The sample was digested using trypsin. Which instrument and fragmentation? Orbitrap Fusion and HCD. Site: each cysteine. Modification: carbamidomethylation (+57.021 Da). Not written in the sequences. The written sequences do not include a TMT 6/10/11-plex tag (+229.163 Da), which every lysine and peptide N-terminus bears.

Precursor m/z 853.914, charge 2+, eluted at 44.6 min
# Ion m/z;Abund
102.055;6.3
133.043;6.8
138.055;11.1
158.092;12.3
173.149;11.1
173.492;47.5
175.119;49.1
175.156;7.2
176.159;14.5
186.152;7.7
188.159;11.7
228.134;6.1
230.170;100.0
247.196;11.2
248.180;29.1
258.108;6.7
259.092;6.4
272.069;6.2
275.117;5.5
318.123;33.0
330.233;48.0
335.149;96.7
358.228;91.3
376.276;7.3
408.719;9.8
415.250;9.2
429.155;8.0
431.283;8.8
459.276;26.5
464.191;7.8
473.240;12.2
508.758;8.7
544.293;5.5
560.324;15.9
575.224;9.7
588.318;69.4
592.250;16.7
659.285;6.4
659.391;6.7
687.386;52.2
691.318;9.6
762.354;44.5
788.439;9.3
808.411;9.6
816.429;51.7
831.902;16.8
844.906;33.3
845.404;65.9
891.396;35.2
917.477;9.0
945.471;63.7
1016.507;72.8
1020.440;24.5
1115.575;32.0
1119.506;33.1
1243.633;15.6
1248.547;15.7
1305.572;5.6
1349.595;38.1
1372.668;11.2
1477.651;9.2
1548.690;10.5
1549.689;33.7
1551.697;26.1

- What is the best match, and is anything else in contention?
  QTEVEEAVQECR (confidence 99%)

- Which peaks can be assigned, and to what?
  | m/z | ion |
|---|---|
| 175.119 | y1 |
| 335.149 | y2 |
| 464.191 | y3 |
| 592.250 | y4 |
| 691.318 | y5 |
| 762.354 | y6 |
| 891.396 | y7 |
| 1020.440 | y8 |
| 1119.506 | y9 |
| 1248.547 | y10 |
| 1349.595 | y11 |
| 358.228 | b1 |
| 459.276 | b2 |
| 588.318 | b3 |
| 687.386 | b4 |
| 816.429 | b5 |
| 945.471 | b6 |
| 1016.507 | b7 |
| 1115.575 | b8 |
| 1243.633 | b9 |
| 1372.668 | b10 |
| 158.092 | y1-NH3 |
| 318.123 | y2-NH3 |
| 575.224 | y4-NH3 |
| 330.233 | a1 |
| 431.283 | a2 |
| 560.324 | a3 |
| 659.391 | a4 |
| 788.439 | a5 |
| 917.477 | a6 |
| 844.906 | precursor-H2O 2+ |
| 845.404 | precursor-NH3 2+ |
| 228.134 | int VQ |
| 258.108 | int QE |
| 259.092 | int EE |
| 102.055 | immonium E |
| 133.043 | immonium C(cam) |
| 230.170 | tag ion |

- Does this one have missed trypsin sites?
  None present.

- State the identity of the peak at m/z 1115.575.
  Assignment for m/z 1115.575: b8, i.e. the first 8 residues (QTEVEEAV), charge 1+.